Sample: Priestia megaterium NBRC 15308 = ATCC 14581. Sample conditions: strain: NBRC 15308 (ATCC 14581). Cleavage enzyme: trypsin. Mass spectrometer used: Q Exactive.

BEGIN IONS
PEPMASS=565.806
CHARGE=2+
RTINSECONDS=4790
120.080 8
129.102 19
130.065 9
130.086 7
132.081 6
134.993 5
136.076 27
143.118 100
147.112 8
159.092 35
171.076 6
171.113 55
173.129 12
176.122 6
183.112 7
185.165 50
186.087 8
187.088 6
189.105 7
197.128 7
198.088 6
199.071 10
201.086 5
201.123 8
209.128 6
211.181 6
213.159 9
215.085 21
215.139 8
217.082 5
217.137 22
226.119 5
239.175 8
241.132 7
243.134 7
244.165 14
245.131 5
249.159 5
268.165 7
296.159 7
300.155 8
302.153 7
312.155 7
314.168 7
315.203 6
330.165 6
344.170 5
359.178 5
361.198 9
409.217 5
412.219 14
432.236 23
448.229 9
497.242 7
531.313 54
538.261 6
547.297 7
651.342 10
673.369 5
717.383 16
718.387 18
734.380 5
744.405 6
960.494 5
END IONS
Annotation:
y1	147.112
y2	244.165
y3	315.203
y6	673.369
y7	744.405
y9	960.494
b2	171.113
y1-H2O	129.102
y1-NH3	130.086
a2	143.118
Putative IDs:
#1 GICLANLMAPK, probability 0.99
Modified residues: none | Elemental formula: C49H87N13O13S2 | Theoretical neutral mass: 1129.5988 Da | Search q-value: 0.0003 | Species: Priestia megaterium | Neutral mass: 1129.597 Da | Stretches of unproven order: G1-I2, C3-L4, N6-M8